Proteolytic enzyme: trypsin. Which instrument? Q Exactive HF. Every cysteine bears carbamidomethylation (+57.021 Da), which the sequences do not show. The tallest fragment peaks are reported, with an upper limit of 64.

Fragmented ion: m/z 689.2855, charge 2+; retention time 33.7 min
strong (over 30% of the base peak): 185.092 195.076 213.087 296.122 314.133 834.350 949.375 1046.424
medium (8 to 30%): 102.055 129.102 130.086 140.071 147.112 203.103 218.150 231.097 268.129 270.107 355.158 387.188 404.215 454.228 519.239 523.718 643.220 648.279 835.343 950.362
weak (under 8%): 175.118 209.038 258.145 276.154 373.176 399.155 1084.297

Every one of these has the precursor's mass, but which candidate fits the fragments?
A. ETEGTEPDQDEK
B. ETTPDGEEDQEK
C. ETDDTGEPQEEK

B, ETTPDGEEDQEK.

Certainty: secure
Labelled peaks: 147.112 y1 +K, 276.154 y2 +E, 404.215 y3 +Q, 519.239 y4 +D, 648.279 y5 +E, 834.350 y7 +GE, 949.375 y8 +D, 1046.424 y9 +P, 523.718 y9^2, 231.097 b2 +ET, 129.102 y1-H2O, 130.086 y1-NH3, 258.145 y2-H2O, 387.188 y3-NH3, 213.087 b2-H2O, 314.133 b3-H2O, 102.055 a1, 203.103 a2, 270.107 PDG internal, 643.220 PDGEED internal